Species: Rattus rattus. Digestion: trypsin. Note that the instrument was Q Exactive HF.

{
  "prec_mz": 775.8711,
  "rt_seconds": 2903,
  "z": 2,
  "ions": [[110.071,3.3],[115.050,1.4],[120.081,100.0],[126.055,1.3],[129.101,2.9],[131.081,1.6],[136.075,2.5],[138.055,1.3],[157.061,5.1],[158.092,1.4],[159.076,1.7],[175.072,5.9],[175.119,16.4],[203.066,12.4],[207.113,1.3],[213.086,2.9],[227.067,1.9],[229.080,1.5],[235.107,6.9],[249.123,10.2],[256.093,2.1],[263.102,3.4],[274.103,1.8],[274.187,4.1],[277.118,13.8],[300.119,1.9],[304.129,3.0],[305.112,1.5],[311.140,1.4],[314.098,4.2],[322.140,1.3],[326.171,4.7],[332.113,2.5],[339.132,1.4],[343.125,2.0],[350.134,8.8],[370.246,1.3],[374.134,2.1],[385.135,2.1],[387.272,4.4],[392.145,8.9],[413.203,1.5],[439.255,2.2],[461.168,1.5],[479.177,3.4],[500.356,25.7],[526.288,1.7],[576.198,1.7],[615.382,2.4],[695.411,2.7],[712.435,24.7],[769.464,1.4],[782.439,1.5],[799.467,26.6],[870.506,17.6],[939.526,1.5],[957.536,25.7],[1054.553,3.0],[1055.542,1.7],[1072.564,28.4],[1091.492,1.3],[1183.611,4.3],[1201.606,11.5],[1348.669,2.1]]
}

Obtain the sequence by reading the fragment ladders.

The uncharged mass of the precursor at m/z 775.8711 (2+) is 1549.728 Da.

Starting from water plus a proton (19.018), the y series reads from the C-terminus:
y1 175.119: +156.101 = R
y2 274.187: +99.068 = V
y3 387.272: +113.085 = L/I
y4 500.356: +113.084 = L/I
y5 615.382: +115.026 = D
y6 712.435: +97.053 = P
y7 799.467: +87.032 = S
y8 870.506: +71.039 = A
y9 957.536: +87.030 = S
y10 1072.564: +115.028 = D
y11 1201.606: +129.042 = E
y12 1348.669: +147.063 = F
From the final y ion to the whole peptide (MH+): 202.07 = a mass that would fit A + M, or D + S

With a proton (1.007) as the starting point, the b ladder from the N-terminus reads:
b2 203.066: +202.059 = a mass that would fit A + M, or D + S
b3 350.134: +147.068 = F
b4 479.177: +129.043 = E

These steps get as far as [gap 202.059]FEDSASPDLLVR, leaving the gaps open. L = Leu or Ile.

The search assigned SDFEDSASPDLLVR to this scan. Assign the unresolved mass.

202.059 Da is SD, whose residues add up to 202.059.
The whole peptide comes to 1549.726 Da, against 1549.728 measured.

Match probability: 99%
Fragment matches: 120.081 imm(F) | 131.081 int SA-CO | 158.092 y1-NH3 | 159.076 int SA | 175.072 a2 | 175.119 y1 | 203.066 b2 | 213.086 int PD | 235.107 int DF-CO | 249.123 int FE-CO | 256.093 int DSA-H2O | 263.102 int DF | 274.103 int DSA | 274.187 y2 | 277.118 int FE | 300.119 int SPD | 322.140 a3 | 326.171 int PDL | 350.134 b3 | 370.246 y3-NH3 | 374.134 int DFE-H2O | 387.272 y3 | 392.145 int DFE | 413.203 int SPDL | 439.255 int PDLL | 461.168 b4-H2O | 479.177 b4 | 500.356 y4 | 576.198 b5-H2O | 615.382 y5 | 695.411 y6-NH3 | 712.435 y6 | 782.439 y7-NH3 | 799.467 y7 | 870.506 y8 | 939.526 y9-H2O | 957.536 y9 | 1054.553 y10-H2O | 1055.542 y10-NH3 | 1072.564 y10 | 1201.606 y11 | 1348.669 y12